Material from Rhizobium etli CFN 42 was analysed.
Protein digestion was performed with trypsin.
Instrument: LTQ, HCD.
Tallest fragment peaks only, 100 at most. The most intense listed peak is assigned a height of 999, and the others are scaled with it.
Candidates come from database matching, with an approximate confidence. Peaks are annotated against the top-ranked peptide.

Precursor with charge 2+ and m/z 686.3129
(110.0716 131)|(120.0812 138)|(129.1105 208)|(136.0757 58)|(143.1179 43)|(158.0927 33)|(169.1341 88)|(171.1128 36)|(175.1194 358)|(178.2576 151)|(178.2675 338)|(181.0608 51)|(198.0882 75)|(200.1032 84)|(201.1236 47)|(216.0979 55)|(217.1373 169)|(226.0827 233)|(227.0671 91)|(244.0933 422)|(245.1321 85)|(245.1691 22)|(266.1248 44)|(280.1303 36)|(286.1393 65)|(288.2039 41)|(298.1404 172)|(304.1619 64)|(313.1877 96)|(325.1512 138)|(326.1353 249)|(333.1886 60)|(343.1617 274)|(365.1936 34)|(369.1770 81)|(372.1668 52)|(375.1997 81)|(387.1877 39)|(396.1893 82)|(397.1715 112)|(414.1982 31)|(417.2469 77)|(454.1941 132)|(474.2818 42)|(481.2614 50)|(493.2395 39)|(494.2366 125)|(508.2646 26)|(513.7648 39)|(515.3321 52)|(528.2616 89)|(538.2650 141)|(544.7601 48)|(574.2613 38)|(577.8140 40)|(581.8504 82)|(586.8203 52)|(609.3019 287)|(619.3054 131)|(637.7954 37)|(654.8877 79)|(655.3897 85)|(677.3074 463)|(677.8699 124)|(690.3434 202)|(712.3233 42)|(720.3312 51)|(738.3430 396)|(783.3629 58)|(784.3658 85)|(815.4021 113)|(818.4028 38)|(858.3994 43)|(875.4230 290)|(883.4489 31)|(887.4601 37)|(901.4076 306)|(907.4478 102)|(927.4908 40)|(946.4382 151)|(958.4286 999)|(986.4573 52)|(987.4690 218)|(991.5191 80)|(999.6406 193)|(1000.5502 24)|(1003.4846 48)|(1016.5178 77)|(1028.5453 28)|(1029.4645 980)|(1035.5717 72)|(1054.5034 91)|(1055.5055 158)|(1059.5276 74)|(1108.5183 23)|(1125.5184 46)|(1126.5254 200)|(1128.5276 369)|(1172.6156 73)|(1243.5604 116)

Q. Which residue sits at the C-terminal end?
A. Arginine, written R.

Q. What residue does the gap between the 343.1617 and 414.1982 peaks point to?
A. Measured gap 71.0365 versus residue mass 71.0371: a match to alanine (A).

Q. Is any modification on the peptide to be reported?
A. No reportable modification.

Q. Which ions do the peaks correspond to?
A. y1 175.1194, y2 304.1619, y3 375.1997, y4 538.2650, y5 609.3019, y6 738.3430, y7 901.4076, y8 958.4286, y9 1029.4645, y10 1128.5276, y11 1243.5604, b2 244.0933, b3 343.1617, b4 414.1982, y1-NH3 158.0927, y6-H2O 720.3312, b2-H2O 226.0827, b2-NH3 227.0671, b3-H2O 325.1512, b3-NH3 326.1353, b4-H2O 396.1893, b4-NH3 397.1715, b5-NH3 454.1941, a2 216.0979, parent-H2O++ 677.3074, internal-VA-CO 143.1179, internal-VA 171.1128, internal-DVA 286.1393, Imm-Y 136.0757

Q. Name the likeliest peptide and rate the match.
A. QDVAGYEAYAER
Conf.: 99%
Probable second peptide in the scan: IMVHQPSGGFQGQASDIER, charge 3, m/z 686.33; its peaks: b2 245.1321, y3 417.2469, b4 481.2614, y5 619.3054, y6 690.3434, y7 818.4028, y8 875.4230, b9 907.4478, y9 1003.4846